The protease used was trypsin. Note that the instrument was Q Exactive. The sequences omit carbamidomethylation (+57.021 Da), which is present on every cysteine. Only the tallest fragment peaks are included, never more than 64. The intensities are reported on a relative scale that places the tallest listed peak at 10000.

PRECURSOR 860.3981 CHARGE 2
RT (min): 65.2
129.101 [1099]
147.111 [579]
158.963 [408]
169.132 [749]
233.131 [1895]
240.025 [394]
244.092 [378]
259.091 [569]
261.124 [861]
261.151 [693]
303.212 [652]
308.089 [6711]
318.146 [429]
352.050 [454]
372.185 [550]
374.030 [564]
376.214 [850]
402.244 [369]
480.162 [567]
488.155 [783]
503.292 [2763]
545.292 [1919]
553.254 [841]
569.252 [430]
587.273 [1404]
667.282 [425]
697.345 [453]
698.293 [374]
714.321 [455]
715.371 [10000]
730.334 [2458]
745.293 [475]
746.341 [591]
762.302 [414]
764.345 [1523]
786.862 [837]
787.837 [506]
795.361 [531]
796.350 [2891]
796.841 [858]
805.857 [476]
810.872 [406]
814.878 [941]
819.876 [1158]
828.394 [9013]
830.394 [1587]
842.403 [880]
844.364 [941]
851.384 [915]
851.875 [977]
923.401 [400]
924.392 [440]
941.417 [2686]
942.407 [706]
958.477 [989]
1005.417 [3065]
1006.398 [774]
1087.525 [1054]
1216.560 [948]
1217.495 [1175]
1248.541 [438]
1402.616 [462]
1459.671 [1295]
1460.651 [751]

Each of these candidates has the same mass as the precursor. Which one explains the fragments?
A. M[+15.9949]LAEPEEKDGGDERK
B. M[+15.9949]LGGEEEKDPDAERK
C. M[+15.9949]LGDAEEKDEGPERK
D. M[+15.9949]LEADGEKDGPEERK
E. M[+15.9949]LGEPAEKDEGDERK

Answer B: M[+15.9949]LGGEEEKDPDAERK.

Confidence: firm
Marked peaks: 715.371 y6+, 828.394 precursor-CH4SO++, 1005.417 b9+, 503.292 y4+, 941.417 b9-CH4SO+, 730.334 y13++, 233.131 a2+, 830.394 y7+, 1459.671 y13+, 1217.495 b11+, 129.101 y1-H2O+, 1087.525 y9+, 958.477 y8+, 851.875 precursor-NH3++, 1216.560 y10+, 851.384 precursor-H2O++, 261.124 b2+, 786.862 y14++, 303.212 y2+, 147.111 y1+, 1402.616 y12+, 697.345 y6-H2O+, 569.252 b6-CH4SO+, 318.146 b3+, 762.302 b7+, 244.092 GGE internal, 698.293 b7-CH4SO+